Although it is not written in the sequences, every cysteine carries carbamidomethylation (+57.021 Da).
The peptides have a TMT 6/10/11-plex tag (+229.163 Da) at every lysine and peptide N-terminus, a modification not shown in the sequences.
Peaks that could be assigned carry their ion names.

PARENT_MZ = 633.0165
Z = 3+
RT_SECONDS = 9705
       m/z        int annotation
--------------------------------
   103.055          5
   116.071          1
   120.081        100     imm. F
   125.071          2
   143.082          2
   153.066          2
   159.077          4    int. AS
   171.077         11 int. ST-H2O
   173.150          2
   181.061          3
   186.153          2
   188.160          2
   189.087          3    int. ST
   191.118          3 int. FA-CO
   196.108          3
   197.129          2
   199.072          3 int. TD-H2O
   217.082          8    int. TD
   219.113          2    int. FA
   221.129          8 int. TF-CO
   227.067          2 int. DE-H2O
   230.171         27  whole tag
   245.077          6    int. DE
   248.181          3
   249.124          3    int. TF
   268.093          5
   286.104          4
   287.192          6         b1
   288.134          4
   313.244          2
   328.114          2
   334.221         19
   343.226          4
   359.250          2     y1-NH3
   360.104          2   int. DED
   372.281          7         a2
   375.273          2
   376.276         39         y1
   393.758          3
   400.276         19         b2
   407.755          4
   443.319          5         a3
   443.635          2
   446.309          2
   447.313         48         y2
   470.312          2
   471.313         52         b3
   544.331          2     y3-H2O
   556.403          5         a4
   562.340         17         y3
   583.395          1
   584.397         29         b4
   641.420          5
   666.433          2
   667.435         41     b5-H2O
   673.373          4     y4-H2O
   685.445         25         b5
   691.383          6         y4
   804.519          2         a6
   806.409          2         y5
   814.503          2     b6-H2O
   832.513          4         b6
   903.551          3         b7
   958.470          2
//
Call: GLAITFASTDEDAK (confident)
Monoisotopic mass: 1896.0246 Da | Precursor mass error: +1.6 ppm | Explained intensity: 84%

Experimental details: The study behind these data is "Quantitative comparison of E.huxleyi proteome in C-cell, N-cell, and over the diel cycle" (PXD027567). organism=Emiliania huxleyi. Digestion: trypsin. The peptide ions were fragmented by HCD; the mass spectrometer was Q Exactive HF.